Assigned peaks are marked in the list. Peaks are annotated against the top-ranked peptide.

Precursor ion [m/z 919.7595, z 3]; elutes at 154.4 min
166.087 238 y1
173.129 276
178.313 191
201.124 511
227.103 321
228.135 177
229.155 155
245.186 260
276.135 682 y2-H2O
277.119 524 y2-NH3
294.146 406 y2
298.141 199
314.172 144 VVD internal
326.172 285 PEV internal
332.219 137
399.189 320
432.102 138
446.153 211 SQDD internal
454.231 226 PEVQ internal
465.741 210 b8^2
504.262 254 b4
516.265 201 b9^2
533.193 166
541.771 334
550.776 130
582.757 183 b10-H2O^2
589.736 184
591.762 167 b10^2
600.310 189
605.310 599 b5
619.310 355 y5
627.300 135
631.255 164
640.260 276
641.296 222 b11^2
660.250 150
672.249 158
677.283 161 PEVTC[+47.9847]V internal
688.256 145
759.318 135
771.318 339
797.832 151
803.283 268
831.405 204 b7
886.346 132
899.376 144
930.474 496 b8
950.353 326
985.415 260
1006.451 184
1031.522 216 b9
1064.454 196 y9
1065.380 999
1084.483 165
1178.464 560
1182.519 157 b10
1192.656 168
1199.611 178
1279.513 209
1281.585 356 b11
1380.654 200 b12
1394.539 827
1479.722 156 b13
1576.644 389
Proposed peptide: M[+15.9949]ISRTPEVTC[+47.9847]VVVDVSQDDPEVQF
ID confidence: 0.90
Mods: oxidation on M1 and trioxidation on C10 | Elemental formula: C115H185N29O45S2 | Intensity explained: 41% | Backbone bonds with an ion: 13 of 23 | Measured neutral mass: 2756.257 Da | Stretches of unproven order: M1-R4, P6-E7, D14-V15, S16-D19, P20-V22

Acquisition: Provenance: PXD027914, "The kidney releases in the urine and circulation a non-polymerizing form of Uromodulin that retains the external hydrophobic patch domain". The sample was obtained from Homo sapiens. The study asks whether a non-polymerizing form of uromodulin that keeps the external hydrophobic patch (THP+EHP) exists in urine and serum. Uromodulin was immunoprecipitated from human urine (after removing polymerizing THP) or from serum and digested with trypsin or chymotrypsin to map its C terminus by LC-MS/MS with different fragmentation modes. Recorded for this sample: method: Orbitrap Fusion Lumos, chymotrypsin digest, EThcD. The digestion used chymotrypsin. For these spectra the fragmentation method was HCD.